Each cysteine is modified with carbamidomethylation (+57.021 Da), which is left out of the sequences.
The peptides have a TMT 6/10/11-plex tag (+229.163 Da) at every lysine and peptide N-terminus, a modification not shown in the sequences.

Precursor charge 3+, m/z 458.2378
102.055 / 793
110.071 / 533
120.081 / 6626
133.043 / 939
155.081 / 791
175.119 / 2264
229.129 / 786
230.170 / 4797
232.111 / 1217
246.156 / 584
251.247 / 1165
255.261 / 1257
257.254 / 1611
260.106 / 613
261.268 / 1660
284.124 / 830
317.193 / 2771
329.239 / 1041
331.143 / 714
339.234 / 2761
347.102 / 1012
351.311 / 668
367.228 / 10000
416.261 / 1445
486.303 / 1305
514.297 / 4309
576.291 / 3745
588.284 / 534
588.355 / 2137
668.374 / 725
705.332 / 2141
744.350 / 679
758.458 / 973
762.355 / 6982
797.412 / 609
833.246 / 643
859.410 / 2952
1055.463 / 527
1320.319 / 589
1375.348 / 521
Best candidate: HFPGECVAAR
Match probability: 0.99
Error: -0.3 ppm
Explained intensity: 83%
Neutral mass: 1371.692 Da
Stretches of unproven order: none
Peak identities: 102.06 (E immonium), 110.07 (H immonium), 120.08 (F immonium), 133.04 (C(cam) immonium), 155.08 (int. PG), 175.12 (y1), 229.13 (y2-NH3), 230.17 (whole tag), 232.11 (int. CV-CO), 246.16 (y2), 260.11 (int. CV), 284.12 (int. PGE), 317.19 (y3), 331.14 (int. CVA), 339.23 (a1), 347.10 (int. GEC), 367.23 (b1), 416.26 (y4), 486.30 (a2), 514.30 (b2), 576.29 (y5), 668.37 (b4), 705.33 (y6), 744.35 (y7-H2O), 762.36 (y7), 797.41 (b5), 859.41 (y8)

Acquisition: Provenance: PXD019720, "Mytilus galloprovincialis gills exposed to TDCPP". Species of origin: Mytilus galloprovincialis. Sample conditions: run type: fraction series; material: gills; mixed conditions: control, solvent control (acetone) and TDCPP 10 µg/L at 7 and 28 days; extract: high pH reversed-phase peptide fraction; fraction: fraction 4. Digestion protease: trypsin. Instrument | LTQ Orbitrap Elite.